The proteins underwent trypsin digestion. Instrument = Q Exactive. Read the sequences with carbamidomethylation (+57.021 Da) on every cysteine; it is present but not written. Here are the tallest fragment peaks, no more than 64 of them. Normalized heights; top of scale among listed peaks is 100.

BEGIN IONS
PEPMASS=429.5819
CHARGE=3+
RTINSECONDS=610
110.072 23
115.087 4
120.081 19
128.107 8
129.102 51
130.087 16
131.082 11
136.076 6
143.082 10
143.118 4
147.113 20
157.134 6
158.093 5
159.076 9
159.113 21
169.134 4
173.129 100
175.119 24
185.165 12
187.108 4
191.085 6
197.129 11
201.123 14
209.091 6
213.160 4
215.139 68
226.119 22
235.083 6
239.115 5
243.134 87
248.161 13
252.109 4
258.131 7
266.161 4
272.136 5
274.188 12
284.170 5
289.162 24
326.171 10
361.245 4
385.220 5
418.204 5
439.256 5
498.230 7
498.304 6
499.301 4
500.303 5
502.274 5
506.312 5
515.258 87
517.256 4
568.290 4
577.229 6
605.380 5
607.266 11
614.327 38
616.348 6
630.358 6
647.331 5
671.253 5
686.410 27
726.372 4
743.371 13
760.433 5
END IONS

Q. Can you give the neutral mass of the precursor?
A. 1285.724 Da, found by subtracting 1.00728 from the m/z and multiplying the difference by 3.

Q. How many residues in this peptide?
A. Residues: 12.

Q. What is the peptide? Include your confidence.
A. SISANKPVELTK
Chance of being right: 99%

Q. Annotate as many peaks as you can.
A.
y1-18: 129.102
y1-17: 130.087
y1: 147.113
a2: 173.129
b2: 201.123
y2: 248.161
internal PVE: 326.171
y3: 361.245
internal PVEL: 439.256
y6: 686.410